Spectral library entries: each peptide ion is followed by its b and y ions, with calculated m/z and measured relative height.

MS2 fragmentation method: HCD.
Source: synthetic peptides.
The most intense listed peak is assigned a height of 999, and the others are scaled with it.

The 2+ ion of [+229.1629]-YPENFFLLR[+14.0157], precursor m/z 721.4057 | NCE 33
189.135	500 y1
302.219	30 y2
393.234	929 b1
415.303	30 y3
490.286	20 b2
525.293	40 y8 2+
562.371	50 y4
619.329	90 b3
709.440	30 y5
733.372	150 b4
823.482	110 y6
880.440	160 b5
952.525	50 y7
1027.509	190 b6
1049.578	999 y8
1140.593	190 b7
1253.677	170 b8

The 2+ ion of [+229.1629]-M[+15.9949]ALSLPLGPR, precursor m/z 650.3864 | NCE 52
175.119	908 y1
272.172	787 y2
329.193	666 y3
377.206	242 b1
442.277	151 y4
448.243	272 b2
539.330	999 y5
561.327	182 b3
648.359	303 b4
652.414	424 y6
739.446	272 y7
852.530	242 y8
923.567	545 y9

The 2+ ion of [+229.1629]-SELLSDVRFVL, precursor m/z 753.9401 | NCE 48
132.102	20 y1
231.170	100 y2
317.202	340 b1
378.239	20 y3
446.245	999 b2
534.340	90 y4
559.329	769 b3
565.324	40 b8 2+
633.408	779 y5
672.413	280 b4
748.435	20 y6
759.445	90 b5
835.467	30 y7
874.472	529 b6
948.551	30 y8
973.540	50 b7
1061.635	30 y9
1190.678	10 y10

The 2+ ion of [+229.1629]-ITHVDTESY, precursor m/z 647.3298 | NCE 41
182.081	240 y1
269.113	100 y2
340.718	70 b4 2+
343.254	270 b1
398.232	759 b5 2+
444.302	759 b2
448.756	60 b6 2+
513.277	20 b7 2+
581.361	999 b3
680.429	110 b4
795.456	160 b5
896.504	20 b6

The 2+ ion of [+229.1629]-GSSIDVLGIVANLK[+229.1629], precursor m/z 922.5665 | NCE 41
287.192	80 b1
374.224	100 b2
376.276	260 y1
461.256	210 b3
489.360	140 y2
574.340	100 b4
603.403	140 y3
674.440	170 y4
689.367	999 b5
773.508	110 y5
788.435	290 b6
886.592	30 y6
901.519	160 b7
943.614	100 y7
958.541	360 b8
1056.698	60 y8
1071.625	130 b9
1155.766	30 y9
1170.693	60 b10
1241.730	30 b11
1270.793	10 y10
1355.773	20 b12

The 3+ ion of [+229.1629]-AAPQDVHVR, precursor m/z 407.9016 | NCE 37
175.119	350 y1
206.127	220 y3 2+
255.661	30 y4 2+
274.187	190 y2
301.207	270 b1
372.244	999 b2
411.246	230 y3
510.315	140 y4
597.356	40 b4
625.342	150 y5
712.383	130 b5
753.400	40 y6

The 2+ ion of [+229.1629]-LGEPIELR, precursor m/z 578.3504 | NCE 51
175.119	919 y1
288.203	649 y2
343.254	280 b1
400.276	370 b2
417.246	40 y3
529.318	999 b3
530.330	160 y4
626.371	260 b4
627.382	270 y5
739.455	60 b5
813.446	40 y7
868.498	20 b6

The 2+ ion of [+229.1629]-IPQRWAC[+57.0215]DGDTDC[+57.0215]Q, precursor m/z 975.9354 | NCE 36
147.076	140 y1
307.107	180 y2
343.254	999 b1
422.134	10 y3
440.307	10 b2
523.182	10 y4
571.311	30 b7 2+
628.824	430 b8 2+
657.335	10 b9 2+
714.848	230 b10 2+
724.467	30 b4
765.372	10 b11 2+
822.885	170 b12 2+
902.901	20 b13 2+
910.546	10 b5
981.583	20 b6
1256.641	50 b8
1383.505	10 y11
1428.689	30 b10
1608.617	90 y13
1644.764	20 b12

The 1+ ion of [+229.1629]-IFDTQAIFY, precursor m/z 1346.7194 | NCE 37
329.150	20 y2
343.254	410 b1
490.323	190 b2
605.350	999 b3
706.397	340 b4
834.456	829 b5
905.493	559 b6
1018.577	110 b7
1165.646	10 b8

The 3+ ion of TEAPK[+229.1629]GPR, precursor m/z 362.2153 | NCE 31
175.119	90 y1
231.098	340 b2
272.172	20 y2
302.135	30 b3
329.193	80 y3
343.729	120 y4 2+
392.256	849 y5 2+
427.774	999 y6 2+
492.295	250 y7 2+